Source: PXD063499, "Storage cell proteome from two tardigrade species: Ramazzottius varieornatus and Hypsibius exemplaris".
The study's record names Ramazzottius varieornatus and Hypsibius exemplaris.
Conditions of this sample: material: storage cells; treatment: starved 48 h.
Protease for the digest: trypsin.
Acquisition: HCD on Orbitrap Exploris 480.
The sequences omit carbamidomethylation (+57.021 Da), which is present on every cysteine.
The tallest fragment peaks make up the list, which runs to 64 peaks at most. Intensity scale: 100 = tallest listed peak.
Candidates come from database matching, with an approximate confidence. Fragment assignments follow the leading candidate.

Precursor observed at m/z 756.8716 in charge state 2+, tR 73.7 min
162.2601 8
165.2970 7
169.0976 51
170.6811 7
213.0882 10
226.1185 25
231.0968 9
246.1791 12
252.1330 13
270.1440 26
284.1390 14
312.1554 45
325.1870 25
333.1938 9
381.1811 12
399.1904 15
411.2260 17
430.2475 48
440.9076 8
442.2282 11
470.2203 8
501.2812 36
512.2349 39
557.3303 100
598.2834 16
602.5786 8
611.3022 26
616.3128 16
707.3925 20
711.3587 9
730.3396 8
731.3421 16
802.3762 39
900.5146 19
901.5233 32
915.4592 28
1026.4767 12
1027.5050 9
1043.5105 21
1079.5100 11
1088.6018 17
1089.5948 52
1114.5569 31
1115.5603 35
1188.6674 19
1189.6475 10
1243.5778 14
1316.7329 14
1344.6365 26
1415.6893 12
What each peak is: y2 +WK at 333.19; y3 +P at 430.25; y4 +A at 501.28; y5 +D at 616.31; y6 +D at 731.34; y7 +A at 802.38; y8 +L at 915.46; y9 +Q at 1043.51; y10 +A at 1114.56; y11 +E at 1243.58; y12 +T at 1344.64; y13 +A at 1415.69; b2 +PA at 169.10; b3 +T at 270.14; b4 +E at 399.19; b5 +A at 470.22; b6 +Q at 598.28; b7 +L at 711.36; y9-NH3 at 1026.48; b3-H2O at 252.13; b4-H2O at 381.18; a5 at 442.23; internal TE-H2O at 213.09; internal TE at 231.10; internal PW at 284.14; y10 13C at 1115.56
Call: PATEAQLADDAPWK
Assignment confidence: secure, 99%
Modifications: none | Calculated monoisotopic mass: 1511.7256 Da | Explained intensity: 50% | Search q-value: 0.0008 | Taxon: Ramazzottius varieornatus | Neutral mass: 1511.729 Da | Residues whose order the peaks leave open: W13-K14